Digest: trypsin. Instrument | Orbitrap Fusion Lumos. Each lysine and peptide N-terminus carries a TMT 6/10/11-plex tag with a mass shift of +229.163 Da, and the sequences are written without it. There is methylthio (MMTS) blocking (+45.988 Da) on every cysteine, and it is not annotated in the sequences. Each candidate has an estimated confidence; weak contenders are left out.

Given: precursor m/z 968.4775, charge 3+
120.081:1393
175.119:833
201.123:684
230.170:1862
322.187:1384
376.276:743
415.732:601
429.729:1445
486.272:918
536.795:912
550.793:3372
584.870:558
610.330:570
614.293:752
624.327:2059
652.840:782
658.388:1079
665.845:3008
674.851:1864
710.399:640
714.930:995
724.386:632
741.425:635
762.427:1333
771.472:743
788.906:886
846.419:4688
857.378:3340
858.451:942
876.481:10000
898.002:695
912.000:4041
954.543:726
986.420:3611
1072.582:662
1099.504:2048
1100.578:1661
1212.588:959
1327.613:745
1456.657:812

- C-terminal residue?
  R (arginine).

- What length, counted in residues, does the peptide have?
  Residue count: 22.

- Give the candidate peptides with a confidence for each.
  1) RDVEELEFTVEDLIEGGEYEFR, 0.99

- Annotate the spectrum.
  175.119 -> y1, 322.187 -> y2, 614.293 -> y4, 857.378 -> y7, 986.420 -> y8, 1099.504 -> y9, 1212.588 -> y10, 1327.613 -> y11, 1456.657 -> y12, 858.451 -> b5, 429.729 -> b5++, 486.272 -> b6++, 1100.578 -> b7, 550.793 -> b7++, 624.327 -> b8++, 674.851 -> b9++, 724.386 -> b10++, 788.906 -> b11++, 846.419 -> b12++, 665.845 -> b9-H2O++, 1072.582 -> a7, 201.123 -> int TV, 120.081 -> Imm-F, 230.170 -> tag ion

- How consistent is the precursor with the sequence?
  That is an error of +1.1 ppm, since the calculated m/z is 968.4765.

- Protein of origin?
  Titin (Ttn, A2ASS6), residues 17858 to 17879.